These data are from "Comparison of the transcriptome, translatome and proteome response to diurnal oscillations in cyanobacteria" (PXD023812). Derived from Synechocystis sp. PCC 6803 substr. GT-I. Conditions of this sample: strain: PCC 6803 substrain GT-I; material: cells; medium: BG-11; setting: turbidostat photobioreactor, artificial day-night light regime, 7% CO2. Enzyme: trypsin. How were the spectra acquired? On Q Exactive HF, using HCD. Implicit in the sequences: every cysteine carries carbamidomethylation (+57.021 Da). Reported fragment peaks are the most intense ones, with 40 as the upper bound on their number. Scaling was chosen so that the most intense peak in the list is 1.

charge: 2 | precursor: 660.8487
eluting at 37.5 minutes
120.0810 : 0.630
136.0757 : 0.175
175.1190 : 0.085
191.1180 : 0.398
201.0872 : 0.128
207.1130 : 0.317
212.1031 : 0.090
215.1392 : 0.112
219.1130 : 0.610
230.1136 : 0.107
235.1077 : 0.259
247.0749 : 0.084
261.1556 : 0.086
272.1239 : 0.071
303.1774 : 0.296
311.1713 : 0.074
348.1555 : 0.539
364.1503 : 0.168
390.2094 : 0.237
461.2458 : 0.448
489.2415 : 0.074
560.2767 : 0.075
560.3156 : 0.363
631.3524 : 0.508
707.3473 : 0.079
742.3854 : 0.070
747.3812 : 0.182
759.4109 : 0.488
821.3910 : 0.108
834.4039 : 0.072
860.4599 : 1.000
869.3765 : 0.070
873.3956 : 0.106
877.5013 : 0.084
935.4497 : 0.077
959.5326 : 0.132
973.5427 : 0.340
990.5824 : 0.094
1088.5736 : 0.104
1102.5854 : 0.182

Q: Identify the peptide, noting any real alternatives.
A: FAELTQAVAGTGR
Chance of being right: 99%

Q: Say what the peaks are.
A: immonium F at 120.0810, b2 at 219.1130, b3 at 348.1555, y7 at 631.3524, y8 at 759.4109, a2 at 191.1180, y6 at 560.3156, y10 at 973.5427, y4 at 390.2094, y11 at 1102.5854, int. AE at 201.0872, int. LT at 215.1392, int. TQ at 230.1136, int. TQ-18 at 212.1031, y1 at 175.1190, y8-17 at 742.3854
Apparently also in the isolation window: AYEVLMQQVNK (2+), giving b2 at 235.1077, y2 at 261.1556, b3 at 364.1503, b6 at 707.3473, y6 at 747.3812, y7 at 860.4599, y8 at 959.5326, y9 at 1088.5736